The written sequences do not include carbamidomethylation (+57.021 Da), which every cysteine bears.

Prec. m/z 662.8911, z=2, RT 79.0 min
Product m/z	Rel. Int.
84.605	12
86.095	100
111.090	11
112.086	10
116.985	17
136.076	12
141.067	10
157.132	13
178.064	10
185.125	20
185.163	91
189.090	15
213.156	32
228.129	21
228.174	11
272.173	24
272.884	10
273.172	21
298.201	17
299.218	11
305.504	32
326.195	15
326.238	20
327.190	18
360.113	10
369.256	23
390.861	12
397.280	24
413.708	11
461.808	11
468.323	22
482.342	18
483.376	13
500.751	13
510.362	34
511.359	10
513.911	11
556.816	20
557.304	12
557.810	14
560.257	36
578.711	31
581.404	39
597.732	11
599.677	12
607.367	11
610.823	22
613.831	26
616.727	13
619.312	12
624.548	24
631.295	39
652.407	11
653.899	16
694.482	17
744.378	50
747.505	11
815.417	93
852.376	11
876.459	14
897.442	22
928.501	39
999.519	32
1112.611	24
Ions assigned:
- 272.173: y2
- 560.257: y4
- 631.295: y5
- 744.378: y6
- 815.417: y7
- 928.501: y8
- 1112.611: y10
- 556.816: y10++
- 213.156: b2
- 326.238: b3
- 397.280: b4
- 510.362: b5
- 581.404: b6
- 694.482: b7
- 747.505: b8-H2O
- 185.163: a2
- 86.095: immonium L/I
- 112.086: immonium R-NH3
Best candidate: VLIAIALACQPR
Posterior probability: 0.99
Mass error: -1.5 ppm
Matched intensity: 49%
Cleavages seen: 8 of 11
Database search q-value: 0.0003
Precursor neutral mass: 1323.768 Da

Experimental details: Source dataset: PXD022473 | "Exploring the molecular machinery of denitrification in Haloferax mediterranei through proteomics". Sample from Haloferax mediterranei ATCC 33500. Enzyme: trypsin. Spectra were acquired by CID fragmentation.